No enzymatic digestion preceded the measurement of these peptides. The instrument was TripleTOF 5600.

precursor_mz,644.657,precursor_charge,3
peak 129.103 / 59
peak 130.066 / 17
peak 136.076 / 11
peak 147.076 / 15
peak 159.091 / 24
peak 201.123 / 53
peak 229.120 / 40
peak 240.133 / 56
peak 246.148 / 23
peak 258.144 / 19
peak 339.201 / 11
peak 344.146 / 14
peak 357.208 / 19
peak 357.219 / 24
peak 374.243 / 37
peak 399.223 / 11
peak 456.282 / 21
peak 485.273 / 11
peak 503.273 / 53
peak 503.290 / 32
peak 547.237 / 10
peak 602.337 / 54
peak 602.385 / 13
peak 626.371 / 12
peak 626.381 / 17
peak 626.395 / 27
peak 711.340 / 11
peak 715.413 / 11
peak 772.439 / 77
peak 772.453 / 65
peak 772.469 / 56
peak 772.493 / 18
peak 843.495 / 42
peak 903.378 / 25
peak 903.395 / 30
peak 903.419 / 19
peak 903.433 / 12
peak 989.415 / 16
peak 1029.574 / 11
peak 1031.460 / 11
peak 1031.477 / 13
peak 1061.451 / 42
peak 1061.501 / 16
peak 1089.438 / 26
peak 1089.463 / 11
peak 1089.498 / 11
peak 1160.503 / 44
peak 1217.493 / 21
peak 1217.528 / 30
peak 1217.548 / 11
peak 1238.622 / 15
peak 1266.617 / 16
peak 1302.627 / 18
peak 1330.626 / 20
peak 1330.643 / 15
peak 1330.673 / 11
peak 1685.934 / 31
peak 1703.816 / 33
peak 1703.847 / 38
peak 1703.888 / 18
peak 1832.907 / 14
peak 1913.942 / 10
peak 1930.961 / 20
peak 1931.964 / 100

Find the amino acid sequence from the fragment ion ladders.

At charge 3+, a precursor m/z of 644.657 gives a neutral mass of 1930.949 Da.

y ions in order from the C-terminus, measured from water plus a proton (19.018):
y1 147.076: +128.058 = Q
y2 246.148: +99.072 = V
y3 374.243: +128.095 = K
y4 503.290: +129.047 = E
y ion 772.453: +269.163 = residues not identified by this step
y ion 843.495: +71.042 = A
y ion 1029.574: +186.079 = W
y ion 1703.847: +674.273 = residues not identified by this step
y ion 1832.907: +129.060 = E
Step from the last y ion to MH+: 99.05 = V

Starting from a proton (1.007), the b series reads from the N-terminus:
b2 229.120: +228.113 = perhaps D + L/I, or E + V, or M + P (order unknown)
b3 344.146: +115.026 = D
b ion 903.395: +559.249 = residues not identified by this step
b ion 1089.463: +186.068 = W
b ion 1160.503: +71.040 = A
b ion 1217.528: +57.025 = G
b ion 1330.626: +113.098 = L/I

Between the cleavages of b 1330.626 and y 503.290, by the precursor mass: 99.05 = V

Combined: VED<559.249>WAGLVEKVQ. These steps give only the mass of each gap. Leu and Ile weigh the same, so both are written L.

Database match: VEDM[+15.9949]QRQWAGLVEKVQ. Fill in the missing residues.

M[+15.9949]QRQ accounts for the 559.249 gap (calc. 559.254).
The whole peptide comes to 1930.957 Da, against 1930.949 measured.

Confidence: confident
Explained peaks:
1931.964,parent+
772.453,y7+
201.123,a2+
1160.503,b9+
843.495,y8+
229.120,b2+
1703.847,y14+
374.243,y3+
503.290,y4+
903.395,b7+
1217.528,b10+
159.091,imm(W)
246.148,y2+
456.282,int VEKV
1330.626,b11+
357.208,y3-NH3+
1302.627,a11+
1266.617,b11-CH4SO+
147.076,y1+
344.146,b3+
1832.907,y15+
1029.574,y9+
1089.463,b8+
711.340,b6-CH4SO+
485.273,y4-H2O+
399.223,int GLVE